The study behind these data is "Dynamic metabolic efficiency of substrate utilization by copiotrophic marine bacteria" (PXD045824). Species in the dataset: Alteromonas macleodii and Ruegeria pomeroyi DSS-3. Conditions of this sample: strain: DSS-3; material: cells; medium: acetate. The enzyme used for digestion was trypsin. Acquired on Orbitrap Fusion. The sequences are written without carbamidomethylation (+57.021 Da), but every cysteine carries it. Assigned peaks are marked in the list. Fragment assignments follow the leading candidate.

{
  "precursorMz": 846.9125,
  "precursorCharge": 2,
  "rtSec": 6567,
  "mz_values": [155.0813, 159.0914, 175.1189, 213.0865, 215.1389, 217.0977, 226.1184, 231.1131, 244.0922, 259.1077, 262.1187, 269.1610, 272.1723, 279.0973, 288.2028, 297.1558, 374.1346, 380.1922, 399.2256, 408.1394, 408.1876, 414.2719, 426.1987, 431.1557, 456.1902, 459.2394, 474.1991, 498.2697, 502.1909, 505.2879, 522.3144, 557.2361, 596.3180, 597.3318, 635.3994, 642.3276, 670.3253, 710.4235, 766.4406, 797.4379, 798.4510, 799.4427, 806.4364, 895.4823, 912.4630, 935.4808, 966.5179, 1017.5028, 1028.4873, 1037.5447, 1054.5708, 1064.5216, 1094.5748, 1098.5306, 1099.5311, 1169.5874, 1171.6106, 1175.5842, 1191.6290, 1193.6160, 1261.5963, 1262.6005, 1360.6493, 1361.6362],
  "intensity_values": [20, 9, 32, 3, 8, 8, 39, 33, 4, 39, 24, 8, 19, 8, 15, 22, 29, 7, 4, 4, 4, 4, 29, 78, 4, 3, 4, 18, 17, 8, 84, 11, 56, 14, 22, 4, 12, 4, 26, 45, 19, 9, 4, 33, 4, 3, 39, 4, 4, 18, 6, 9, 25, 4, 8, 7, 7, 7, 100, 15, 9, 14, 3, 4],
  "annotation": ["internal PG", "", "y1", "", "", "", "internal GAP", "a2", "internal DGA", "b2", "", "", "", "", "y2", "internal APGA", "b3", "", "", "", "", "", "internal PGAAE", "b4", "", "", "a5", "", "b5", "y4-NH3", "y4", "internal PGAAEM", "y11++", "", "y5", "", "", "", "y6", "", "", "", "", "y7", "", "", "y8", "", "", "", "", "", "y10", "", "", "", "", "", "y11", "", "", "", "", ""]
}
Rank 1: (pyro)-QFDGAPGAAEMLPHIR
Confidence in the match: 99%
Modifications: cyclisation to pyroglutamate on the N-terminus
Formula: C75H113N21O22S
Monoisotopic mass: 1691.8090 Da
Precursor mass error: +0.9 ppm
Bond coverage: 12 of 15
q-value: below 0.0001
From protein: FMN-dependent alpha-hydroxy acid dehydrogenase family protein (SPO1172, Q5LU86)
Taxon: Ruegeria pomeroyi
Observed mass: 1691.810 Da
Order not shown by the fragments: Q1-F2, G7-A8, P13-H14
Further peaks fit a co-eluting peptide: YDELDGTWLVPEPR [z=2] - 272.17 y2, 279.10 b2, 408.14 b3, 498.27 y4, 597.33 y5, 710.42 y6, 1054.57 y9, 1169.59 y10